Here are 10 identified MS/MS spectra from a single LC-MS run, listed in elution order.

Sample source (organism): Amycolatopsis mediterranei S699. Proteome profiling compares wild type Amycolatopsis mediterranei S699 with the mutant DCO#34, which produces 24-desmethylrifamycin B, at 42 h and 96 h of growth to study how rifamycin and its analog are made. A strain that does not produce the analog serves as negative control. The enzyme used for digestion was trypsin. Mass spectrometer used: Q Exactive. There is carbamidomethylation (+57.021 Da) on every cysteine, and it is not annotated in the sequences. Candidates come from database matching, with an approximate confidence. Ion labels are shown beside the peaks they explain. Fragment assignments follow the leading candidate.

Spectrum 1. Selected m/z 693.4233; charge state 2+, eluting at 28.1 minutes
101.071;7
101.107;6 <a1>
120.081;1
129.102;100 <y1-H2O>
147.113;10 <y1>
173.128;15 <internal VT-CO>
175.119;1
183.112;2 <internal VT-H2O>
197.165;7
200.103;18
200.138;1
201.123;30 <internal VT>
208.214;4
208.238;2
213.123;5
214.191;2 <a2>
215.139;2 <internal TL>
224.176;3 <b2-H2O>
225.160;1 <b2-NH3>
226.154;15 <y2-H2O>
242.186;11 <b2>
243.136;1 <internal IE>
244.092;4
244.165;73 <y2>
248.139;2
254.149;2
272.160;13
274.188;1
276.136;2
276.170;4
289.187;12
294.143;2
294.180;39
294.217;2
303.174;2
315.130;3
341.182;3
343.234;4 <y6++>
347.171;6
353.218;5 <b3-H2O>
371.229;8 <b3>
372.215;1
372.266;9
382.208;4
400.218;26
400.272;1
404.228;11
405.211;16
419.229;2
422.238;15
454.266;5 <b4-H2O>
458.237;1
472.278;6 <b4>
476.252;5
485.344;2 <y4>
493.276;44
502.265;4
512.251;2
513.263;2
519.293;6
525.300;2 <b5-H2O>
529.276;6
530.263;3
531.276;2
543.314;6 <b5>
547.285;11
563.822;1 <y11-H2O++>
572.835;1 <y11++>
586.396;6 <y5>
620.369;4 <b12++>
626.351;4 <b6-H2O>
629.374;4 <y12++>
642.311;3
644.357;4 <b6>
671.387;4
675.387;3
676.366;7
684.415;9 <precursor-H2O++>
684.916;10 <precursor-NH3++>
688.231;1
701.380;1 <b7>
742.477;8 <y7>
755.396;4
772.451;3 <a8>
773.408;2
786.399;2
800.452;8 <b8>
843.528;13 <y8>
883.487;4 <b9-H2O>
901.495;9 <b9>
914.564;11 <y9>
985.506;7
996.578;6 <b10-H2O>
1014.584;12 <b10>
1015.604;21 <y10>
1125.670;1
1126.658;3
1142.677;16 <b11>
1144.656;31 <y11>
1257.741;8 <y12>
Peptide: KIETATGVTLKPK
Probability: 99%

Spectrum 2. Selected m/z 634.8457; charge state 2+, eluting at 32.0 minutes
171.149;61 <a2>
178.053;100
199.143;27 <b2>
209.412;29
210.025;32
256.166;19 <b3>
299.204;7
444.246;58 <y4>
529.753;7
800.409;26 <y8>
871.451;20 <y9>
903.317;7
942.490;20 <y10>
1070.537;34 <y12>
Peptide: VVGAAAGEGLPEAK
Probability: 90%

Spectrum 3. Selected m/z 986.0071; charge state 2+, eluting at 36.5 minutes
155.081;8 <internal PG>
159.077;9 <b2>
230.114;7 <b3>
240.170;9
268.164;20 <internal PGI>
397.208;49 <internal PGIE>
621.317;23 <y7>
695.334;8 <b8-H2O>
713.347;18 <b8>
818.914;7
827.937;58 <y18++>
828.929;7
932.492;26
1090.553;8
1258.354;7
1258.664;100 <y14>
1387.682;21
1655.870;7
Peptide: SAASPGIEPAGTPTITGTASGK
Probability: 90%

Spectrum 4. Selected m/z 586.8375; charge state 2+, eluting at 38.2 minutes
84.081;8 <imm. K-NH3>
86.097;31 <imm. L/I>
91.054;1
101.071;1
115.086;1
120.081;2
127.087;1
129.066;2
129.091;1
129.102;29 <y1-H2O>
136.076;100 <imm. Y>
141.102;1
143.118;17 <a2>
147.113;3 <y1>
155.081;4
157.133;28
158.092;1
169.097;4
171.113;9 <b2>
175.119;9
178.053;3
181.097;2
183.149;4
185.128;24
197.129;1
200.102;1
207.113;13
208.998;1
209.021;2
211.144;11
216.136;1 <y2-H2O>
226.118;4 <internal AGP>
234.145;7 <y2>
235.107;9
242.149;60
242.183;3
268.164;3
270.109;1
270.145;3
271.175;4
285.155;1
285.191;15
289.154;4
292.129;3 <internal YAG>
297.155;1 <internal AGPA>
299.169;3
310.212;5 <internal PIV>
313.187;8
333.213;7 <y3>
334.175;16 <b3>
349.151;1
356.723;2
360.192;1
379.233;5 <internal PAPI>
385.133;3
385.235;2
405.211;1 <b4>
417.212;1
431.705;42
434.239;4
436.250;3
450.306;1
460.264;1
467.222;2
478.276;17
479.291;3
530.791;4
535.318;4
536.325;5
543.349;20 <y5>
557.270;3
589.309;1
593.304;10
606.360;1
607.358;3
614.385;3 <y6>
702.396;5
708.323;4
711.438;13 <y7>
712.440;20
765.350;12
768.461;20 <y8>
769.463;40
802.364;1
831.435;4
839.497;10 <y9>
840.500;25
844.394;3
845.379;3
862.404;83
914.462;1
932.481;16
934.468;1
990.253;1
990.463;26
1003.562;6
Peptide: GLYAGPAPIVSK
Probability: 99%
Looks chimeric with: ALGAPGDDGVFR (2+, m/z 587.80): 175.119 -> y1 | 185.128 -> b2 | 242.149 -> b3 | 313.187 -> b4 | 478.276 -> y4 | 593.304 -> y5 | 765.350 -> y7 | 862.404 -> y8 | 990.463 -> y10

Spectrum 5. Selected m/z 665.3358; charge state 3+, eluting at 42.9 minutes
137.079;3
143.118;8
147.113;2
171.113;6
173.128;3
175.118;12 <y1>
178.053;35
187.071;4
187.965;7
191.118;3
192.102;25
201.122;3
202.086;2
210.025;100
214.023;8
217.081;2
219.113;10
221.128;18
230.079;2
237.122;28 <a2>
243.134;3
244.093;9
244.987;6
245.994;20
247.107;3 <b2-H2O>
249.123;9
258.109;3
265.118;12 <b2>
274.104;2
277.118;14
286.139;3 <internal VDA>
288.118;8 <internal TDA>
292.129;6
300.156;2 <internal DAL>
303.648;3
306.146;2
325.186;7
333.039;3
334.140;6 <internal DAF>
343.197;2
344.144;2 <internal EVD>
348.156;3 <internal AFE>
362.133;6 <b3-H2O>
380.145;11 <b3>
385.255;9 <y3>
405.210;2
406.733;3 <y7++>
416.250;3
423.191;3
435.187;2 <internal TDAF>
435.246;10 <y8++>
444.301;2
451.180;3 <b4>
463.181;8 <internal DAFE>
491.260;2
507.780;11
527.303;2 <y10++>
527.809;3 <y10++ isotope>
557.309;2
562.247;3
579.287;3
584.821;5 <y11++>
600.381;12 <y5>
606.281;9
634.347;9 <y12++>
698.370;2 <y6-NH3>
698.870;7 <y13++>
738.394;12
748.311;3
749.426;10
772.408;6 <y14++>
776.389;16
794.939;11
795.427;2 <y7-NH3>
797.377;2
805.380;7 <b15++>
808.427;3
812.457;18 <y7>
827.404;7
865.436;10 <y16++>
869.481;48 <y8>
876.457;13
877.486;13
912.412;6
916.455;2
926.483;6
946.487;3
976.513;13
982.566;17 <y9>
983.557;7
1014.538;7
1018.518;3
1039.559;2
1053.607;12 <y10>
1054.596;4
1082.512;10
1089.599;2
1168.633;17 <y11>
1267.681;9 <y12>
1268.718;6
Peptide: YTDAFEVDALGPDSKPIR
Probability: 99%
Looks chimeric with: TFGLDSM[Oxidation]FPTAK (2+, m/z 665.82): 147.113 -> y1 | 249.123 -> b2 | 306.146 -> b3 | 416.250 -> y4 | 912.412 -> y8 | 1082.512 -> y10

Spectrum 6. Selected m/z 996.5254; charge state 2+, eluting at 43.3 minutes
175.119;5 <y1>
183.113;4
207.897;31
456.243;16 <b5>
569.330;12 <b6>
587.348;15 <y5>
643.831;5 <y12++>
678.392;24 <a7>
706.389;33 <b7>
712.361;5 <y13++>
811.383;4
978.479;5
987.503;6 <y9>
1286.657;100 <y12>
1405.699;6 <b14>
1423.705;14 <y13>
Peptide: LAAAELHPTTGEVDLLGER
Probability: 90%

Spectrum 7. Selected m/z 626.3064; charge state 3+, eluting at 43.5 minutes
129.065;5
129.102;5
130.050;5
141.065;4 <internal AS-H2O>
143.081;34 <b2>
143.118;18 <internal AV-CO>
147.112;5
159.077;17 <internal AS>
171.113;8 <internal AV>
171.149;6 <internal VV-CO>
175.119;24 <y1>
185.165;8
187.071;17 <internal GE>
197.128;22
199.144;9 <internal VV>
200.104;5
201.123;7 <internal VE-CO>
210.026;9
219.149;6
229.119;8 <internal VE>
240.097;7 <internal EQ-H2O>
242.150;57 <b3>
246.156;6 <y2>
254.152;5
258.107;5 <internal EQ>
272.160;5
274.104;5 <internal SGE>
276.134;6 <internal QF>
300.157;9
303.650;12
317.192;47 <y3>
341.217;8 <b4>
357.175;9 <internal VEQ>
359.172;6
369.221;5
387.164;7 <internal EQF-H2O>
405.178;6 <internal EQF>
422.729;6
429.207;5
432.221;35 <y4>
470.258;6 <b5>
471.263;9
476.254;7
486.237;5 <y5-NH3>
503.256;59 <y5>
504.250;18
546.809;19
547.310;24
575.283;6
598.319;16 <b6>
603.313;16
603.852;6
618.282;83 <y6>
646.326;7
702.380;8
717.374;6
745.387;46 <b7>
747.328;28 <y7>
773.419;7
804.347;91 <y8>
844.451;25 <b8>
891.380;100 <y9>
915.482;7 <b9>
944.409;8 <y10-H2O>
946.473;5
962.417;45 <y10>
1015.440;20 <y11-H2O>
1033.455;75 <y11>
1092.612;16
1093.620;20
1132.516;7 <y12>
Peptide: AAVVEQFVAASGEDADAAR
Probability: 99%

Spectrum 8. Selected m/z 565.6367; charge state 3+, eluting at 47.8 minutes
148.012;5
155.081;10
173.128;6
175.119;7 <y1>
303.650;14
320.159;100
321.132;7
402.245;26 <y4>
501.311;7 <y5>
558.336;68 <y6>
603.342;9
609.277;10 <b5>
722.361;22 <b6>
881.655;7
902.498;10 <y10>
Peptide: DHGLWLAGSSLGVGAVR
Probability: 90%

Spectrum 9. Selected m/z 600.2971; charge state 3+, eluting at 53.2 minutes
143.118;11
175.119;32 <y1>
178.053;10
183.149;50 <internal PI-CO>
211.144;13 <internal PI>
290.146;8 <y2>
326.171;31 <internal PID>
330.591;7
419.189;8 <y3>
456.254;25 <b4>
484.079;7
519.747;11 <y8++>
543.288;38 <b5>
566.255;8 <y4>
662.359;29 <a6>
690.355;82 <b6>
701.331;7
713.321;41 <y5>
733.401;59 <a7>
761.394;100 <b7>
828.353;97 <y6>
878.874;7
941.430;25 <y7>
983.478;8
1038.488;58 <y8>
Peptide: RLADSFAPIDFFEDR
Probability: 99%

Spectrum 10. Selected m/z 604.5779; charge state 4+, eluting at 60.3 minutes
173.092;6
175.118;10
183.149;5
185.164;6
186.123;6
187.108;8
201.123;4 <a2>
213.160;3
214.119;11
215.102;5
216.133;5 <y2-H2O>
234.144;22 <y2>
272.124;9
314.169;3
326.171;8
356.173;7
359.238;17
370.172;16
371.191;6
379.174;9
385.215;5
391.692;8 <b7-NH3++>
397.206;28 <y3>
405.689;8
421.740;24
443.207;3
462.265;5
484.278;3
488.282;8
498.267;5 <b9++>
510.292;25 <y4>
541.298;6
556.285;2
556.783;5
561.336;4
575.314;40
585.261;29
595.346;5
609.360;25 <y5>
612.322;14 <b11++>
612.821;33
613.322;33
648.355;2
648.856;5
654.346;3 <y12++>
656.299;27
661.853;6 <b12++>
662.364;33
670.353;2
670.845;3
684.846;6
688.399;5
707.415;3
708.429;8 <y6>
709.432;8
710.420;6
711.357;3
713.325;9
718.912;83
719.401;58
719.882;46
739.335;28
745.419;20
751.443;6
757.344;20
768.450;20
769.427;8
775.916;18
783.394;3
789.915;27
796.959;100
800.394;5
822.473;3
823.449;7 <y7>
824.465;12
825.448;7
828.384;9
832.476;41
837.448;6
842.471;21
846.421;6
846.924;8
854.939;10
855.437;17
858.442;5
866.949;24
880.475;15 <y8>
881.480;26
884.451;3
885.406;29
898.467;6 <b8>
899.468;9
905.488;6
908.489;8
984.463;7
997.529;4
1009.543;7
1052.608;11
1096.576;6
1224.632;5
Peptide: IDDKGNRVPLDVNVGDVVIYSK
Probability: 90%